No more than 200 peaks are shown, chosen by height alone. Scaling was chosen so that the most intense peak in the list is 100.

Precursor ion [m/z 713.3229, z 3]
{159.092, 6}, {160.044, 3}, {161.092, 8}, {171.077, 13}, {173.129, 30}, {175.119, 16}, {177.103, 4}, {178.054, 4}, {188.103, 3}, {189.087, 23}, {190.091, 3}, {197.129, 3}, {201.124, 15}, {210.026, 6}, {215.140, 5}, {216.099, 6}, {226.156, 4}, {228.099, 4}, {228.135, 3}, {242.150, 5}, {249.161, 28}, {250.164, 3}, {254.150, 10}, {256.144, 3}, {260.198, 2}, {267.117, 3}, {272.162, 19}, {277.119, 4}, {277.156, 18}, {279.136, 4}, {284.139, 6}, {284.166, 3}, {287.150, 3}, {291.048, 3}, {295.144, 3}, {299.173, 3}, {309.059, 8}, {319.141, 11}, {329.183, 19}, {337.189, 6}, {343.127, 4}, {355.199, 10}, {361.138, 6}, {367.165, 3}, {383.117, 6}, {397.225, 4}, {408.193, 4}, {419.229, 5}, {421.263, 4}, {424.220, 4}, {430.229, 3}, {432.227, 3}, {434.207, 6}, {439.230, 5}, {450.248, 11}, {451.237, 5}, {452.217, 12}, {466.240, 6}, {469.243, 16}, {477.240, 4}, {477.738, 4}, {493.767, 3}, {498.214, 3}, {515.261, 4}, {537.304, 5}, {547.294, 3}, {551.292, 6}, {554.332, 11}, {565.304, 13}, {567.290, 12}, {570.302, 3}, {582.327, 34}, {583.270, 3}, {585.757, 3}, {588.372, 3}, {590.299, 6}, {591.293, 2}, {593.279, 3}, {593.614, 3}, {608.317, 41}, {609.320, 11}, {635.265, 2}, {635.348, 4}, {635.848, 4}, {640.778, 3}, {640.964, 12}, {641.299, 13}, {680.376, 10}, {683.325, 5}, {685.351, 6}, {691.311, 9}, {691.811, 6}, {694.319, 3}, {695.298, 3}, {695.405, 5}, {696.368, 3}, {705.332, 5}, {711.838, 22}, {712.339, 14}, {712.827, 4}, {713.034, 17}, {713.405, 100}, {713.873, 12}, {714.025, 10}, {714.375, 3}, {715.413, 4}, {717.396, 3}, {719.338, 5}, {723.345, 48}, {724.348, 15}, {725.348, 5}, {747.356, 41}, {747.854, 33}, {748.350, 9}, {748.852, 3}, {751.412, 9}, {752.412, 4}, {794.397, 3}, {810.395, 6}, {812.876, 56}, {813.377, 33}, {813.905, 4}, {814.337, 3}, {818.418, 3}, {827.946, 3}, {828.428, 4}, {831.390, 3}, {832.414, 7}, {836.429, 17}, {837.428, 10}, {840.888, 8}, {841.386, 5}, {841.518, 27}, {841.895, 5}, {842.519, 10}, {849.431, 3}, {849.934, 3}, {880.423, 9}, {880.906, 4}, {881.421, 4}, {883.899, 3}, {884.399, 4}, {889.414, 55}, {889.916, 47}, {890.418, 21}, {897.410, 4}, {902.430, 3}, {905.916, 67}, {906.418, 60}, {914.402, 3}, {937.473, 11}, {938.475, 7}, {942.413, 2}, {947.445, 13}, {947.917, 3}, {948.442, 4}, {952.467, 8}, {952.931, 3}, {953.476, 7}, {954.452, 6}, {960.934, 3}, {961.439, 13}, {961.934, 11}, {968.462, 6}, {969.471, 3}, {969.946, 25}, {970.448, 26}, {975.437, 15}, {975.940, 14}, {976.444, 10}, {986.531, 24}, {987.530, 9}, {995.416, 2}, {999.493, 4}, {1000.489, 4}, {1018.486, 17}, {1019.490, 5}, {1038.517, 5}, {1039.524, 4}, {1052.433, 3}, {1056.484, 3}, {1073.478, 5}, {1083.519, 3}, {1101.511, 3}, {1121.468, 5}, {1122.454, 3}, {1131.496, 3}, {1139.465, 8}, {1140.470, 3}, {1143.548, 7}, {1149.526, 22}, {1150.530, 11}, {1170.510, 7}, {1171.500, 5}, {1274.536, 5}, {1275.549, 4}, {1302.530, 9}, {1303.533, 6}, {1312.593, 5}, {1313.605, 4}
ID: STGDPWLTDGSYLDGTGFAR with a sodium ion in place of a proton (+21.982 Da); the site is not settled
Match confidence: 90%
From protein: Laminin subunit alpha-5 (LAMA5, O15230)
Residues: 2934-2953
Taxon: Homo sapiens
Observed mass: 2136.947 Da
Peaks accounted for: y(16)++ 889.41; y(7) 723.35; y(16)++ isotope 889.92; y(6) 608.32; b(2) 189.09; y(16)++ 2nd isotope 890.42; y(8) 836.43; y(1) 175.12; y(7) isotope 724.35; y(18)++ 975.44; y(18)++ isotope 975.94; b(2)-H2O 171.08; y(6) isotope 609.32; y(4) 450.25; y(18)++ 2nd isotope 976.44; y(8) isotope 837.43; y(13)++ 691.31; b(12) 1302.53; b(11) 1139.47; a(2) 161.09; y(15)++ 840.89; y(11) 1143.55; int TD[+21.9819]GS 383.12; int GTG 216.10; Imm-W 159.09; y(5) 551.29; y(13)++ isotope 691.81; b(12) isotope 1303.53; b(4) 361.14; y(7) 2nd isotope 725.35; a(12) 1274.54; y(7)-H2O 705.33; y(15)++ isotope 841.39; y(15)++ 2nd isotope 841.90; y(9) 999.49; y(16)-NH3++ 880.91; b(3)-H2O 228.10; int PWL 397.23; y(9) isotope 1000.49; b(4)-H2O 343.13; a(12) isotope 1275.55; b(11) isotope 1140.47; y(12)++ 640.78; y(8)-H2O 818.42; b(10) 1052.43; b(2) isotope 190.09; b(9) 995.42; y(6)-NH3 591.29

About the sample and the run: The sample analysed here came from Homo sapiens. The sample: material: decellularized lung tissue. enzyme=trypsin. Fragmentation: HCD; instrument: Orbitrap Fusion Lumos.